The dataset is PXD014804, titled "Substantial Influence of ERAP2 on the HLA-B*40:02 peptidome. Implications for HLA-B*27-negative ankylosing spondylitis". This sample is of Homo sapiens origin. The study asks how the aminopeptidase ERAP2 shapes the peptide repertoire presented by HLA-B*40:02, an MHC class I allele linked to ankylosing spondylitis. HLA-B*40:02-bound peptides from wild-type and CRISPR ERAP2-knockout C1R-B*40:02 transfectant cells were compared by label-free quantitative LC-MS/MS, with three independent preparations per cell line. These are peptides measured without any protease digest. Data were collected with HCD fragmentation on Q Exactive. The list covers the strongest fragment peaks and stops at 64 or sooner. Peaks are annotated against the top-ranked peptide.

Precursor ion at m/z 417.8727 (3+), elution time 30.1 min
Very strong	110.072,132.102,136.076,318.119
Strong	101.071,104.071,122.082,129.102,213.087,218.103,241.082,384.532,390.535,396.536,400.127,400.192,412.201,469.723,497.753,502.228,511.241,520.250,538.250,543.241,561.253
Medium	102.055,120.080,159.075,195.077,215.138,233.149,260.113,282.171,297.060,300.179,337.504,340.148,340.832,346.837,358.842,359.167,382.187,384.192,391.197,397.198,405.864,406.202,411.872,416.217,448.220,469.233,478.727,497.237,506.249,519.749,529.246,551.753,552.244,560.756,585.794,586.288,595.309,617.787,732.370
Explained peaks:
- y1, 132.102
- y2, 233.149
- y5, 595.309
- y6, 732.370
- y7++, 448.220
- y8++, 497.753
- b9++, 560.756
- y2-H2O, 215.138
- b2-NH3, 241.082
- b3-NH3, 340.148
- b4-H2O, 502.228
- b6-H2O++, 384.192
- b9-H2O++, 551.753
- b9-NH3++, 552.244
- a1, 101.071
- prec-H2O+++, 411.872
- prec-NH3+++, 412.201
- imm E, 102.055
- imm H, 110.072
- imm Y, 136.076
Suggested sequence: QEVYHKSM[Oxidation]TL
Probability correct: 99%
PTMs: oxidation on M8 | Theoretical neutral mass: 1250.5965 Da | Precursor error: -0.2 ppm | Share of listed intensity explained: 36% | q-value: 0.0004 | Order not fixed by the main ion series: Q1-E2, K6-M8